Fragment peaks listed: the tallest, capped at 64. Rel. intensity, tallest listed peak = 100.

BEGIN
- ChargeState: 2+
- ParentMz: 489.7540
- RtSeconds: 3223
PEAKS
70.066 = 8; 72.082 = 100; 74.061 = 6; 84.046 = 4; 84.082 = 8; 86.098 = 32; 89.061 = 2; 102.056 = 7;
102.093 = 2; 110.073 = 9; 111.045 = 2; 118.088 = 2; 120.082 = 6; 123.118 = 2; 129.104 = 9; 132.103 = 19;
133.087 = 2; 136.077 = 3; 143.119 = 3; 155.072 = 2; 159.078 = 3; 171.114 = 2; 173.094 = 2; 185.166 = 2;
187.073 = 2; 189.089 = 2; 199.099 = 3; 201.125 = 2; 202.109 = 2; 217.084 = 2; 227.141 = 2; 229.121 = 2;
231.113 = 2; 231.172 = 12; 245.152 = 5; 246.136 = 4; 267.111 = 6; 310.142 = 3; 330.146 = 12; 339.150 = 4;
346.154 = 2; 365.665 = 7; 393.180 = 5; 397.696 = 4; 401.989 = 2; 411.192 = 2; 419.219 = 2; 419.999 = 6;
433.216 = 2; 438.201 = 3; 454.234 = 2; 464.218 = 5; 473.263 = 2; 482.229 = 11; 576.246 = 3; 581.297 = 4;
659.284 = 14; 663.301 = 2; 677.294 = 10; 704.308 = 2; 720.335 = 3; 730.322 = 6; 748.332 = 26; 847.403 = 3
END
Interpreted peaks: {"y1+ +L": 132.103, "y2+ +V": 231.172, "b2+ +HE": 267.111, "b4++ +PP": 231.113, "b5+ +D": 576.246, "b6+ +T": 677.294, "b6++": 339.150, "b7+ +A": 748.332, "b8+ +V": 847.403, "b3-H2O+": 346.154, "b6-H2O+": 659.284, "b6-H2O++": 330.146, "b7-H2O+": 730.322, "b7-H2O++": 365.665, "a7+": 720.335, "internal-AV-CO": 143.119, "internal-AV": 171.114, "internal-TA": 173.094, "internal-DT-CO": 189.089, "internal-DT": 217.084, "internal-PPD": 310.142, "internal-PPDT": 411.192, "internal-PPDTA": 482.229, "internal-PPDTAV": 581.297, "P immonium": 70.066, "V immonium": 72.082, "T immonium": 74.061, "E-H2O immonium": 84.046, "L/I immonium": 86.098, "E immonium": 102.056, "H immonium": 110.073}
Suggested sequence: HEPPDTAVL
P(correct): 99%
Modified residues: none
Chemical formula: C43H67N11O15
Calculated monoisotopic mass: 977.4818 Da
Matched intensity: 76%
Cleavages seen: 6 of 8
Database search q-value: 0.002
Protein: Coiled-coil domain-containing protein R3HCC1L (R3HCC1L, Q7Z5L2)
Position in protein: 347-355
Protein's organism: Homo sapiens
Order taken from the database: H1-E2

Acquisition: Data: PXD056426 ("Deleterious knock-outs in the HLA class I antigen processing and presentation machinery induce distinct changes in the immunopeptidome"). Organism of origin: Homo sapiens. The sample: strain: HAP1; material: cultured cells; extract: HLA class I immunopeptides (W6/32 immunoprecipitation). The samples were not digested with a protease. Instrument: Q Exactive HF, HCD.